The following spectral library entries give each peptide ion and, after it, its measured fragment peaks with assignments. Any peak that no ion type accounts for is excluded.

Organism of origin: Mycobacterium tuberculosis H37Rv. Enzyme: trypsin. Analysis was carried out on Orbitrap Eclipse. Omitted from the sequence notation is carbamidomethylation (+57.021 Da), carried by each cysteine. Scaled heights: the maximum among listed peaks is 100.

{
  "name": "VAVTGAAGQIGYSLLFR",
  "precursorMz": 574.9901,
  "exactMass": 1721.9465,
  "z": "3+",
  "peaks": [[120.081, 5, "immonium F"], [129.066, 5, "internal-GA"], [136.076, 22, "immonium Y"], [143.118, 12, "a2"], [158.092, 3, "y1-NH3"], [159.077, 4, "internal-TG"], [171.113, 15, "b2"], [173.129, 5, "internal-VT-CO"], [175.119, 16, "y1"], [186.088, 6, "internal-GQ"], [199.180, 6, "internal-LL-CO"], [200.103, 2, "internal-GAA"], [201.124, 6, "internal-VT"], [212.104, 3, "internal-TGA-H2O"], [227.176, 5, "internal-LL"], [230.114, 6, "internal-TGA"], [257.125, 6, "internal-AGQ"], [270.182, 5, "b3"], [301.151, 6, "internal-TGAA"], [305.163, 4, "y2-NH3"], [308.125, 3, "internal-GYS"], [322.188, 9, "y2"], [329.183, 4, "internal-AVTG"], [353.221, 2, "b4-H2O"], [371.230, 3, "b4"], [418.247, 4, "y3-NH3"], [435.273, 16, "y3"], [481.278, 3, "b6-H2O"], [499.289, 10, "b6"], [548.358, 13, "y4"], [552.313, 3, "b7-H2O"], [570.327, 8, "b7"], [627.353, 4, "b8"], [635.390, 39, "y5"], [737.394, 4, "b9-H2O"], [755.406, 11, "b9"], [798.455, 25, "y6"], [837.467, 3, "y7-H2O"], [838.450, 2, "y7-NH3"], [855.475, 100, "y7"], [968.558, 25, "y8"], [1096.613, 2, "y9"], [1153.632, 8, "y10"], [1224.684, 2, "y11"]]
}
Certainty: confident